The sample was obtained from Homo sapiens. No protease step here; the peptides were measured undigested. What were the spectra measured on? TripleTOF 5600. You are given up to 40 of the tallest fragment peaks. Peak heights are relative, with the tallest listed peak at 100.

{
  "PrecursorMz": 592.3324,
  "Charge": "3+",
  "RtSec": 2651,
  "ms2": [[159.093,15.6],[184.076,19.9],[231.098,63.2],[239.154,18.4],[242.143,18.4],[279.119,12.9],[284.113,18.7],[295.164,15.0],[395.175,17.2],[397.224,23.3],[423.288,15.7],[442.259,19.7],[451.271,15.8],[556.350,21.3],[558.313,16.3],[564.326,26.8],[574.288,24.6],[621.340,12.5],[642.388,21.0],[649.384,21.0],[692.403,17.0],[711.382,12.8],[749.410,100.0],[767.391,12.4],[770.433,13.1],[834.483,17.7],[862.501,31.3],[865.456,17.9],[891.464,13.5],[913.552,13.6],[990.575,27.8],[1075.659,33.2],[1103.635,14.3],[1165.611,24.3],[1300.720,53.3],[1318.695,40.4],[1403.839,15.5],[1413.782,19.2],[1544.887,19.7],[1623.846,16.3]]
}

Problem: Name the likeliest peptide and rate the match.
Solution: RFFLQGIQLNTILPD
Estimated confidence: secure, 99%

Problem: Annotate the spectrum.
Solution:
y2	231.10
y5	558.31
y12 3+	442.26
b4	564.33
b5	692.40
b6	749.41
b7	862.50
b8	990.58
b9	1103.64
b11	1318.70
b13	1544.89
b11-H2O	1300.72
b12-H2O	1413.78